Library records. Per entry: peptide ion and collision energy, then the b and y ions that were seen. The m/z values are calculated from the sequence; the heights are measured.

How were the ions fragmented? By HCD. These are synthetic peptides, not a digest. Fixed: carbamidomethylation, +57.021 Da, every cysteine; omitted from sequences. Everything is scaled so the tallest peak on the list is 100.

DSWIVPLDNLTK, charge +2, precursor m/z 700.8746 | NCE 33
• 147.1128 (5.0) (y1)
• 203.0663 (2.0) (b2)
• 248.1605 (2.0) (y2)
• 361.2445 (2.0) (y3)
• 389.1456 (46.0) (b3)
• 400.7292 (3.0) (y7^2)
• 475.2875 (8.0) (y4)
• 502.2296 (24.0) (b4)
• 590.3144 (6.0) (y5)
• 601.2980 (3.0) (b5)
• 703.3985 (2.0) (y6)
• 800.4512 (100.0) (y7)
• 899.5197 (41.0) (y8)
• 1012.6037 (14.0) (y9)

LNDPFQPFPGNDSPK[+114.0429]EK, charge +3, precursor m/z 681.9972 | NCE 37
• 147.1128 (18.0) (y1)
• 228.1343 (19.0) (b2)
• 343.1612 (29.0) (b3)
• 440.2140 (23.0) (b4)
• 518.2933 (17.0) (y3)
• 543.2647 (29.0) (y9^2)
• 587.2824 (28.0) (b5)
• 615.3461 (100.0) (y4)
• 616.7990 (7.0) (y10^2)
• 665.3253 (7.0) (y11^2)
• 702.3781 (51.0) (y5)
• 715.3409 (52.0) (b6)
• 812.3937 (5.0) (b7)
• 817.4050 (19.0) (y6)
• 931.4479 (16.0) (y7)
• 988.4694 (35.0) (y8)
• 1085.5222 (94.0) (y9)
• 1329.6433 (16.0) (y11)

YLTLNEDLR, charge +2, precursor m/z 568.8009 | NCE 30
• 175.1190 (7.0) (y1)
• 277.1547 (31.0) (b2)
• 288.2030 (33.0) (y2)
• 378.2024 (12.0) (b3)
• 380.2034 (2.0) (y6^2)
• 403.2299 (5.0) (y3)
• 430.7273 (2.0) (y7^2)
• 487.2693 (1.0) (y8^2)
• 532.2725 (6.0) (y4)
• 646.3155 (35.0) (y5)
• 759.3995 (25.0) (y6)
• 860.4472 (100.0) (y7)
• 973.5313 (9.0) (y8)

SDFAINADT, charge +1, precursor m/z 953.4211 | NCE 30
• 120.0655 (2.0) (y1)
• 203.0663 (5.0) (b2)
• 235.0925 (4.0) (y2)
• 350.1347 (99.0) (b3)
• 420.1725 (5.0) (y4)
• 421.1718 (100.0) (b4)
• 533.2566 (5.0) (y5)
• 534.2559 (15.0) (b5)
• 648.2988 (2.0) (b6)
• 719.3359 (12.0) (b7)

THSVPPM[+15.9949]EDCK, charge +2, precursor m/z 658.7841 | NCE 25
• 239.1139 (55.8) (b2)
• 307.1435 (11.5) (y2)
• 326.1459 (14.8) (b3)
• 425.2143 (44.3) (b4)
• 608.2603 (6.6) (y10^2)
• 795.3011 (3.3) (y6)
• 892.3539 (100.0) (y7)
• 991.4223 (11.5) (y8)
• 1010.4247 (6.6) (b9)
• 1078.4543 (42.6) (y9)

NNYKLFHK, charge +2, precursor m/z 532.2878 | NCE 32
• 147.1128 (70.0) (y1)
• 229.0931 (100.0) (b2)
• 284.1717 (52.0) (y2)
• 392.1565 (35.0) (b3)
• 418.2449 (15.0) (y6^2)
• 431.2401 (38.0) (y3)
• 459.2350 (6.0) (b7^2)
• 475.2664 (44.0) (y7^2)
• 520.2514 (7.0) (b4)
• 544.3242 (68.0) (y4)
• 633.3355 (22.0) (b5)
• 672.4191 (57.0) (y5)
• 780.4039 (23.0) (b6)
• 835.4825 (71.0) (y6)
• 917.4628 (29.0) (b7)
• 949.5254 (9.0) (y7)

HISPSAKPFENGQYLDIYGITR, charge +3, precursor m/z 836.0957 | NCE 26
• 175.1190 (2.5) (y1)
• 251.1503 (70.9) (b2)
• 276.1666 (3.8) (y2)
• 297.1557 (1.3) (b6^2)
• 338.1823 (16.5) (b3)
• 446.2722 (6.3) (y4)
• 483.2638 (2.5) (b9^2)
• 522.2671 (1.3) (b5)
• 547.7851 (2.5) (b10^2)
• 593.3042 (6.3) (b6)
• 604.8066 (2.5) (b11^2)
• 609.3355 (12.7) (y5)
• 697.3466 (8.9) (b13^2)
• 721.3992 (8.9) (b7)
• 722.4196 (16.5) (y6)
• 778.8782 (7.6) (b14^2)
• 835.4203 (3.8) (b15^2)
• 837.4465 (17.7) (y7)
• 892.9338 (11.4) (b16^2)
• 893.4440 (22.8) (y15^2)
• 949.4758 (3.8) (b17^2)
• 950.5306 (19.0) (y8)
• 957.4915 (7.6) (y16^2)
• 993.0100 (2.5) (y17^2)
• 1036.5260 (2.5) (y18^2)
• 1085.0524 (29.1) (y19^2)
• 1094.5629 (2.5) (b10)
• 1113.5939 (19.0) (y9)
• 1116.0602 (2.5) (b20^2)
• 1128.5684 (100.0) (y20^2)
• 1185.1105 (12.7) (y21^2)
• 1241.6525 (3.8) (y10)
• 1298.6740 (7.6) (y11)
• 1412.7168 (7.6) (y12)
• 1541.7594 (3.8) (y13)
• 1785.8806 (13.9) (y15)